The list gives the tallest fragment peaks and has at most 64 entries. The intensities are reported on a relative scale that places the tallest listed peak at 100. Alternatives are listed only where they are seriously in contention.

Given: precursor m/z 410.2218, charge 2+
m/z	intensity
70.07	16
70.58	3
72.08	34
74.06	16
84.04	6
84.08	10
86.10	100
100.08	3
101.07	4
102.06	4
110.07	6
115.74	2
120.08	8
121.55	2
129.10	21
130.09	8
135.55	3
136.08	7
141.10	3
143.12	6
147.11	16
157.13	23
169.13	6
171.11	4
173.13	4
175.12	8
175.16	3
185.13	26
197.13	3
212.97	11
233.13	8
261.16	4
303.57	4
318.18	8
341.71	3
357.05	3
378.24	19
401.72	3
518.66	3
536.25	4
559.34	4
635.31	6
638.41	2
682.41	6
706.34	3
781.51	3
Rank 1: LAVW(diox)GNK
Reliability: good, 90%
Lower-ranked matches: none
Chemical formula: C37H58N10O11; Theoretical neutral mass: 818.4287 Da; Mass error: +0.5 ppm; Share of listed intensity explained: 61%; Neutral mass: 818.429 Da
Assignments: 147.11 (y1 +K), 261.16 (y2 +N), 318.18 (y3 +G), 536.25 (y4 +W(diox)), 635.31 (y5 +V), 706.34 (y6 +A), 185.13 (b2 +LA), 129.10 (y1-H2O), 130.09 (y1-NH3), 157.13 (a2), 143.12 (int AV-CO), 171.11 (int AV), 72.08 (imm V), 84.08 (imm K-NH3), 86.10 (imm L/I)

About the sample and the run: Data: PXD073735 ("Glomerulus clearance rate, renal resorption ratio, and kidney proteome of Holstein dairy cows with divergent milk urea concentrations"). Derived from Bos taurus. Experimental condition: strain: German Holstein; material: kidney cortex and medulla; medium: total mixed ration, 15% crude protein. Protein digestion was performed with trypsin. MS instrument: Q Exactive HF.